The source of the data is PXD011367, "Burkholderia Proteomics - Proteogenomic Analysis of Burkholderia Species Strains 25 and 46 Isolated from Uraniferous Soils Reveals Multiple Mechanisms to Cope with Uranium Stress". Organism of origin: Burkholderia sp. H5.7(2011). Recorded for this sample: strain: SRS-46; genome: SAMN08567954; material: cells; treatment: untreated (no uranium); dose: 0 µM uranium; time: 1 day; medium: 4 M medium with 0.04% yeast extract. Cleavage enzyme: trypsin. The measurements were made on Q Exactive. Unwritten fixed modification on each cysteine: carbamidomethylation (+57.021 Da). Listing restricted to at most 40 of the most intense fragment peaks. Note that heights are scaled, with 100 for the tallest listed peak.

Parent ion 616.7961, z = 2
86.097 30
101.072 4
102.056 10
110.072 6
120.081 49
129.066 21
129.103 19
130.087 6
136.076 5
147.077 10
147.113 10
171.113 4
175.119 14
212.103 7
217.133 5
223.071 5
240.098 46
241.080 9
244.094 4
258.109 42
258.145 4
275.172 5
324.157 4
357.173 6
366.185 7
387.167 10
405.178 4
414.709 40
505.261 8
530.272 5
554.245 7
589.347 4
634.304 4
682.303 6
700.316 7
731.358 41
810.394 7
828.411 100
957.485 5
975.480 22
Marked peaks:
y7+ 828.411
immonium F 120.081
b2-H2O+ 240.098
b2+ 258.109
y6+ 731.358
y7++ 414.709
y8+ 975.480
y1-H2O+ 129.103
a1+ 102.056
y1+ 147.113
b3-H2O+ 387.167
b2-NH3+ 241.080
y4+ 505.261
y7-H2O+ 810.394
int(PPETE) 554.245
y6++ 366.185
y1-NH3+ 130.087
int(PPETEQ) 682.303
y2+ 275.172
int(PPE) 324.157
b3+ 405.178
immonium Q 101.072
y2-NH3+ 258.145
y5+ 634.304
Proposed sequence: EQFPPETEQK (high)
PTMs: none
Chemical formula: C54H81N13O20
Precursor error: +4.5 ppm
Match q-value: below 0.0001
Measured neutral mass: 1231.578 Da